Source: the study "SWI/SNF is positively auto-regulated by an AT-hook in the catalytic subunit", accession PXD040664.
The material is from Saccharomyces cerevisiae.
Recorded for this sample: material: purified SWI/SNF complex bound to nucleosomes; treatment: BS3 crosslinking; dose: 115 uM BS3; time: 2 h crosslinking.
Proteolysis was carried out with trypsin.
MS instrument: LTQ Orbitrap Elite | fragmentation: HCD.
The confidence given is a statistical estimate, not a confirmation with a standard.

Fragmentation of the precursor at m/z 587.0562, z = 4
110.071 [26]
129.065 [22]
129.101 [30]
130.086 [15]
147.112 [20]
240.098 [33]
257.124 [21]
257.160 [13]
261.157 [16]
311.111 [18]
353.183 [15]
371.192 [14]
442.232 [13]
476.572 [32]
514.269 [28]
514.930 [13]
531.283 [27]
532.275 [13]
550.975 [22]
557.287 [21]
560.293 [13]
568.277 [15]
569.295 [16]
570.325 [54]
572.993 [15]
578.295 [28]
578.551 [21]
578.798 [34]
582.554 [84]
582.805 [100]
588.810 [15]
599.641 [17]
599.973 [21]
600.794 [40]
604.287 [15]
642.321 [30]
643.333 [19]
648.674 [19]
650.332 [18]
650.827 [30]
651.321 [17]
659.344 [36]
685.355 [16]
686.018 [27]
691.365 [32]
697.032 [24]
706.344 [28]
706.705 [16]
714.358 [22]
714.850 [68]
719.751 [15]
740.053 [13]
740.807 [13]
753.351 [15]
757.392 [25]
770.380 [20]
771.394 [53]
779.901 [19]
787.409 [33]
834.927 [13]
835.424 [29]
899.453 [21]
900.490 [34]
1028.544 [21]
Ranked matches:
1. QQQQQFRHHVQIQQQQQK | probable
Modified residues: none
Molecular formula: C99H157N37O30
Intensity explained: 60%
Cleavages seen: 7 of 17
Organism: Saccharomyces cerevisiae
Measured neutral mass: 2344.196 Da
Order not shown by the fragments: Q3-V10
Labelled peaks:
110.071: Imm-H
129.101: y_1-H2O
130.086: y_1-NH3
147.112: y_1
240.098: b_2-NH3
257.124: b_2
257.160: y_2-H2O
442.232: y_7-NH3²⁺
514.269: y_4-NH3
531.283: y_4
560.293: internal-QQFR
569.295: internal-QFRH
578.295: internal-FRHH
582.554: precursor-H2O⁴⁺
582.805: precursor-NH3⁴⁺
600.794: b_9-H2O²⁺
642.321: y_5-NH3
650.332: b_10-H2O²⁺
650.827: b_10-NH3²⁺
659.344: y_5
697.032: y_16³⁺
714.358: b_11-H2O²⁺
714.850: b_11-NH3²⁺
770.380: y_6-NH3
771.394: b_12-NH3²⁺
779.901: b_12²⁺
787.409: y_6
834.927: b_13-H2O²⁺
835.424: b_13-NH3²⁺
899.453: b_14-NH3²⁺
900.490: y_7
1028.544: y_8